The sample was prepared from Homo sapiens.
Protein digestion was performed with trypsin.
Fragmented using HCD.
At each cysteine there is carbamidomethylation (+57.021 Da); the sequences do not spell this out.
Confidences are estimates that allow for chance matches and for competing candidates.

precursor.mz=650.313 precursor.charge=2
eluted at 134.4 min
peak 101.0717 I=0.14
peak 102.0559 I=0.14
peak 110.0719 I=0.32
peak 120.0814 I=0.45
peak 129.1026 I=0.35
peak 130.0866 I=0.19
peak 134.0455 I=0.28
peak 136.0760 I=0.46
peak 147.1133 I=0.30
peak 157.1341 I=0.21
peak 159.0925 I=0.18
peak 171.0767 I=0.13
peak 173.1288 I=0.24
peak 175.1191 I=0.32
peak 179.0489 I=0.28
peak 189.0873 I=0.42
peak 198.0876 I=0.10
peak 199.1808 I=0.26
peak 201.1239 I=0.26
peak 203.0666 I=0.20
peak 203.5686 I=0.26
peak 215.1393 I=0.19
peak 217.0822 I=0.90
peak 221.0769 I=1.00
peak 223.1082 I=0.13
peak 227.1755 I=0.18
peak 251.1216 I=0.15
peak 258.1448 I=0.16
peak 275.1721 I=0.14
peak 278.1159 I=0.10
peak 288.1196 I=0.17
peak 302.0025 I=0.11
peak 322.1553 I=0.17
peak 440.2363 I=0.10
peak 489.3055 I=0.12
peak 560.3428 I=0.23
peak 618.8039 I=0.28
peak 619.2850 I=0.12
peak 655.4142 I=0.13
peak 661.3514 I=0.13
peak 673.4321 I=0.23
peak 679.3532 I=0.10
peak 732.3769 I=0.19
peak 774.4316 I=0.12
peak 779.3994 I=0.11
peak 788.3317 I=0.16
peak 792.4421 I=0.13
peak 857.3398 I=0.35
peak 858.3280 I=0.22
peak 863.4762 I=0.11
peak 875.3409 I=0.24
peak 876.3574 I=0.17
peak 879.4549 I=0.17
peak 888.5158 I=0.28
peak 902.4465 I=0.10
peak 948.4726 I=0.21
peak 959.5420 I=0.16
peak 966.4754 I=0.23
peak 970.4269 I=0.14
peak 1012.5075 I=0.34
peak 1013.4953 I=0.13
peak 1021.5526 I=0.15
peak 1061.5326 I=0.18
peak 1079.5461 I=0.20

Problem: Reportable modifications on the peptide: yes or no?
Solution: No, nothing to report.

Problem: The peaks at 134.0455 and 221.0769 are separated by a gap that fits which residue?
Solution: They sit 87.0314 apart, and that matches serine (S) (residue mass 87.0320).

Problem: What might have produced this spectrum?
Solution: SEAPPHIFSISD, 99%

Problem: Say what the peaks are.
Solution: 102.06: immonium E | 110.07: immonium H | 120.08: immonium F | 134.05: y1 | 189.09: a2 | 203.07: y2-H2O | 217.08: b2 | 221.08: y2 | 288.12: b3 | 619.29: b6 | 679.35: internal-PPHIFS | 732.38: b7 | 948.47: b9-H2O | 966.48: b9 | 1012.51: y9 | 1061.53: b10-H2O | 1079.55: b10

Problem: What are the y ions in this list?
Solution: y1, y2 and y9.

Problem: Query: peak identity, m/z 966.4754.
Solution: m/z 966.4754 is identified as b9, representing the first 9 residues (SEAPPHIFS), charge 1+.

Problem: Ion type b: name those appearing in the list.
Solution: b2, b3, b6, b7, b9 and b10.